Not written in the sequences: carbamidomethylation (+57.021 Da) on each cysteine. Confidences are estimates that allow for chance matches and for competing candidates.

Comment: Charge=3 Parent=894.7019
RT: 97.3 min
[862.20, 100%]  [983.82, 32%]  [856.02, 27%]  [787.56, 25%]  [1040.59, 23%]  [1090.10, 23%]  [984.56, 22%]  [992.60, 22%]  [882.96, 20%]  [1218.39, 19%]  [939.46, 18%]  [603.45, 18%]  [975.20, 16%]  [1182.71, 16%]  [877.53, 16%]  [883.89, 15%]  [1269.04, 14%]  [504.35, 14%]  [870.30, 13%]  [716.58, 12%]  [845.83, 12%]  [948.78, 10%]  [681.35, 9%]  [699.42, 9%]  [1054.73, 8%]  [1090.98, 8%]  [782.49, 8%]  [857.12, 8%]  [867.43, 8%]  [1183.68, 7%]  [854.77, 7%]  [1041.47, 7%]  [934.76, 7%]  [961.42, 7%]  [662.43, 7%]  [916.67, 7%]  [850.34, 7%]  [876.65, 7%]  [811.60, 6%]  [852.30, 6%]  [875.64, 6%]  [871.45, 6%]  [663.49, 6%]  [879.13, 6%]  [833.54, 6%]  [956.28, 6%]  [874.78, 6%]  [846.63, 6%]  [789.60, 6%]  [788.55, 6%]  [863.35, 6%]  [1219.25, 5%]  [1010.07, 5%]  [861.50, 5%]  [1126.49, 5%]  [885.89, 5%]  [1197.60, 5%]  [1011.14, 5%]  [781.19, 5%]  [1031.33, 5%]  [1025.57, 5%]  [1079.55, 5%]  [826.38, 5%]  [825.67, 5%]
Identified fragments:
504.35  y5
603.45  y6 +V
716.58  y7 +L
787.56  y8 +A
916.67  y9 +E
992.60  y19^2
956.28  b8
833.54  b15^2
948.78  b17^2 +TE
983.82  b18^2 +A
1040.59  b19^2 +L
1090.10  b20^2 +V
1182.71  b22^2 +NA
1218.39  b23^2 +A
681.35  b6-18
662.43  b13-98^2
939.46  b17-18^2
699.42  b6 or y7-17
862.20  precursor-98^3
788.55  y8 iso1
Sequences that fit:
- MSDS[+79.9663]PTPCSGSSFEDTEALVNAATK, moderate, 70%
- MS[+79.9663]DSPTPCSGSSFEDTEALVNAATK, very weak, 10%
- MSDSPT[+79.9663]PCSGSSFEDTEALVNAATK, very weak, 10%
Neutral mass: 2681.084 Da

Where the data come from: Source organism: Mus musculus. Sample details: material: heart; extract: phosphopeptide enrichment (Fe-IMAC); method: LTQ Orbitrap Velos, CID ion trap MS/MS. Protease: trypsin. Fragmentation was carried out by CID. Fragment m/z values are accurate only to about 0.5.